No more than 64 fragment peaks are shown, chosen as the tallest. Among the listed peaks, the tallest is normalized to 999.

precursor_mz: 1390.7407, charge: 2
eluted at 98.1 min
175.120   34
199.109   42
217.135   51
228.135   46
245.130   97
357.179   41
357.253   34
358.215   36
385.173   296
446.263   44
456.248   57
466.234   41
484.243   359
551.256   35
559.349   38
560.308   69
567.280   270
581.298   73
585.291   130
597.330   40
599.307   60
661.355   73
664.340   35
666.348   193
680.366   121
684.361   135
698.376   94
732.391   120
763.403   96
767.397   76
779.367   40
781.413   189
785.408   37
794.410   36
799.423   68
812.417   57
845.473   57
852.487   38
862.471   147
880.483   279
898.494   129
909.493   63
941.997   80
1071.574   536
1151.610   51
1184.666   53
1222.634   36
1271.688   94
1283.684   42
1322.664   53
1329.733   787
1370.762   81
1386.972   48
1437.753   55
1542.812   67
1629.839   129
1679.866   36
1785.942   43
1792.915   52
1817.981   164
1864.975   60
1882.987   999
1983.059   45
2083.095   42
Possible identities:
- TLPTGEVTVPGVSGDVSLPEIATGGLEGK (confidence 99%)
Precursor mass error: +6.4 ppm
Intensity explained: 61%
Cleavages seen: 17 of 28
Organism: Homo sapiens
Marked peaks: {"446.263": "y4", "560.308": "y6 +GG", "661.355": "y7 +T", "732.391": "y8 +A", "845.473": "y9 +I", "1071.574": "y11 +PE", "1184.666": "y12 +L", "1271.688": "y13 +S", "1370.762": "y14 +V", "1542.812": "y16 +GD", "1629.839": "y17 +S", "1785.942": "y19 +GV", "1882.987": "y20 +P", "941.997": "y20++", "2083.095": "y22 +TV", "1283.684": "y27++", "599.307": "b6", "698.376": "b7 +V", "799.423": "b8 +T", "898.494": "b9 +V", "763.403": "y16-NH3++", "1864.975": "y20-H2O", "581.298": "b6-H2O", "680.366": "b7-H2O", "781.413": "b8-H2O", "880.483": "b9-H2O", "199.109": "internal-PT", "228.135": "internal-GGL", "357.179": "internal-GGLE", "385.173": "internal-PTGE", "484.243": "internal-PTGEV", "585.291": "internal-PTGEVT"}

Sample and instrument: The sample was sourced from Homo sapiens. Conditions of this sample: material: saliva; clinical group: healthy; fraction: 7. The experiment used HCD for fragmentation.